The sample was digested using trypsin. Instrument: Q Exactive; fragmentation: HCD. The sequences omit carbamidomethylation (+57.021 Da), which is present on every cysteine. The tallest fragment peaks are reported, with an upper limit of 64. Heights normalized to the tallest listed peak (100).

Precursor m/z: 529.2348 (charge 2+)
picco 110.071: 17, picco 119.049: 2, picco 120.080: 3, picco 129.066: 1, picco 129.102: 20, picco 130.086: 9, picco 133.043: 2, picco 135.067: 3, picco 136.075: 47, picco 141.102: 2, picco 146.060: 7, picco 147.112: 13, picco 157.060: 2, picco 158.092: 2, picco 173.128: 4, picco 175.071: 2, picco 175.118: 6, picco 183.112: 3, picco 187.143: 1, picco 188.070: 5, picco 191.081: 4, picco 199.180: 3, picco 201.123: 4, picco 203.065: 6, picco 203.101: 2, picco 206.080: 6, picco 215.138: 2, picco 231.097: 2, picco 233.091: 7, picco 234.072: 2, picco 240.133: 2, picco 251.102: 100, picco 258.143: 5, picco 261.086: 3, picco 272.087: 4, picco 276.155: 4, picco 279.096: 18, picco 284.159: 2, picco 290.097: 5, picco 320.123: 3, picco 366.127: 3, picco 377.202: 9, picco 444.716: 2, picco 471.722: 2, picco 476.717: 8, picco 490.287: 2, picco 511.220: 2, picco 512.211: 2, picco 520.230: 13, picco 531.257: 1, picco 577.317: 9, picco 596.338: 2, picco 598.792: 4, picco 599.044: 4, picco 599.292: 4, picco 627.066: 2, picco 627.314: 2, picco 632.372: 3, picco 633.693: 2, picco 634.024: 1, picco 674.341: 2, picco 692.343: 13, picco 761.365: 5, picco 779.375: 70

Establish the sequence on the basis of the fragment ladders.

Precursor m/z 529.2348 at 2+ works out to 1056.455 Da neutral mass.

y ladder, read from the C-terminal end, beginning with water plus a proton (19.018):
y1 147.112: +128.094 = K
y2 276.155: +129.043 = E
y3 377.202: +101.047 = T
y4 490.287: +113.085 = L/I
y5 577.317: +87.030 = S
y6 692.343: +115.026 = D
y7 779.375: +87.032 = S
MH+ - last y ion: 278.09 = a gap that fits D + Y, or M + M(+15.99) (order open)

Reading the b ions from the N-terminus, with a proton (1.007) as the start:
b2 279.096: +278.089 = a gap that fits D + Y, or M + M(+15.99) (order open)
b3 366.127: +87.031 = S

Reading, N- to C-terminus: <gap 278.089>SDSLTEK (unresolved stretches are given as masses). Any L could be I.

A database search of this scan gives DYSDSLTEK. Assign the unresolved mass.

278.089: DY, 278.090 by calculation
Calculated mass 1056.461 Da; observed 1056.455 Da.

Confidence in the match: 0.99
Annotation: 147.11 -> y1; 276.16 -> y2; 377.20 -> y3; 490.29 -> y4; 577.32 -> y5; 692.34 -> y6; 779.38 -> y7; 471.72 -> y8++; 279.10 -> b2; 366.13 -> b3; 129.10 -> y1-H2O; 130.09 -> y1-NH3; 258.14 -> y2-H2O; 761.37 -> y7-H2O; 261.09 -> b2-H2O; 251.10 -> a2; 520.23 -> prec-H2O++; 173.13 -> int. SL-CO; 175.07 -> int. SD-CO; 183.11 -> int. SL-H2O; 187.14 -> int. LT-CO; 201.12 -> int. SL; 203.07 -> int. SD; 203.10 -> int. TE-CO; 215.14 -> int. LT; 231.10 -> int. TE; 272.09 -> int. SDS-H2O; 290.10 -> int. SDS; 136.08 -> imm Y